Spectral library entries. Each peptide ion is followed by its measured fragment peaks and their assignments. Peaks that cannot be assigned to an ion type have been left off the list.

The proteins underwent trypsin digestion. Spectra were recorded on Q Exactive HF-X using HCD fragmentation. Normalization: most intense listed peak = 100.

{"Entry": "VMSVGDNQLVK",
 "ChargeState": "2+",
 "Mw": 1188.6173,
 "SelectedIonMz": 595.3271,
 "mz": [203.124,959.529,773.425,147.115,129.104,231.119,130.088,300.141,872.496,104.055,246.185,318.152,101.073,601.376],
 "height": [100,73,60,53,45,36,24,23,19,17,16,16,14,11],
 "ion": ["a2","y9","y7","y1","y1-H2O","b2","y1-NH3","b3-H2O","y8","immonium M","y2","b3","immonium Q","y5"]}
P(correct): 99%

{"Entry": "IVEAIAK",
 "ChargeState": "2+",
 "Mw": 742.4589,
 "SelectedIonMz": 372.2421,
 "mz": [185.167,531.320,630.391,218.153,129.104,201.090,147.115,213.163,173.094,402.276,300.159,314.176,157.136,513.309,331.239,130.088,296.164,201.124,102.057,229.122,185.132,200.142,413.245,385.253],
 "height": [100,81,58,47,35,26,25,24,20,19,19,17,16,16,14,13,9,8,8,8,8,7,6,4],
 "ion": ["a2","y5","y6","y2","y1-H2O","internal EA","y1","b2","internal EA-CO","y4","internal VEA","internal EAI","internal AI-CO","y5-H2O","y3","y1-NH3","internal EAI-H2O","y2-NH3","immonium E","internal VE","internal AI","y2-H2O","b4","y4-NH3"]}
P(correct): 99%

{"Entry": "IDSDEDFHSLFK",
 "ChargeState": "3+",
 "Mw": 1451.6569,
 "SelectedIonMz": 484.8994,
 "mz": [201.126,120.083,147.115,129.104,110.073,175.074,294.185,494.304,203.069,130.088,229.121,670.300,893.461,631.363,612.786,778.432,300.086,502.753,1022.500,569.274,245.080,185.058,661.295,1137.529,511.760,102.057,407.270,318.097,389.721,360.108,447.142,1028.409],
 "height": [100,99,96,80,66,63,61,58,57,57,52,48,48,47,43,37,31,30,30,30,28,26,23,20,19,17,16,16,16,15,15,12],
 "ion": ["a2","immonium F","y1","y1-H2O","immonium H","internal DS-CO","y2","y4","internal DS","y1-NH3","b2","y11^2","y7","y5","y10^2","y6","internal DSD-H2O","y8-H2O^2","y8","y9^2","internal DE","internal DS-H2O","y11-H2O^2","y9","y8^2","immonium E","y3","internal DSD","y6^2","internal DED","internal DSDE","b9-H2O"]}
P(correct): 99%